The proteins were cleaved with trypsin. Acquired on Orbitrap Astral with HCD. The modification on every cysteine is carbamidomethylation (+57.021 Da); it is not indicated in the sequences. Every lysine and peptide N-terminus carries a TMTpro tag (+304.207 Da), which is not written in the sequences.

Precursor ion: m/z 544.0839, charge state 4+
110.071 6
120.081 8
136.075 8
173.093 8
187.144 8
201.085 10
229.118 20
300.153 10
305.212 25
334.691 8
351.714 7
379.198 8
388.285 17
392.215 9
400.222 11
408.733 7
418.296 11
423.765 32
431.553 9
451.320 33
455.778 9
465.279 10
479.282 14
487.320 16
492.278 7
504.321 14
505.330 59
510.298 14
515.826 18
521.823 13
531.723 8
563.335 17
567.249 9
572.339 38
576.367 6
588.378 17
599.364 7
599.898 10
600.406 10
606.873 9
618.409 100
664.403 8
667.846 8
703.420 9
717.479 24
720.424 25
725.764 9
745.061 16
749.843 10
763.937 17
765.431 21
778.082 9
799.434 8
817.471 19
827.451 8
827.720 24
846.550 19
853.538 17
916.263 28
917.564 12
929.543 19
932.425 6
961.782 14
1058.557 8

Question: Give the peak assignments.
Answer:
618.41  b3
505.33  b2
572.34  y7++
451.32  y1
305.21  intact tag
720.42  y10-NH3++
717.48  b4
229.12  int. VE
929.54  y5
563.34  y7-H2O++
588.38  y2
487.32  b2-H2O
521.82  y6++
917.56  b6
418.30  b1
400.22  y4-NH3++
300.15  int. VEA
201.09  int. EA
465.28  y5++
600.41  b3-H2O
173.09  int. EA-CO
799.43  y4-NH3
664.40  y9++
351.71  y3++
408.73  y4++
110.07  imm. H

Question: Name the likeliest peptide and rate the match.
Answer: ISIVEALTLLNNHK
P(correct): 99%
Runners-up: none found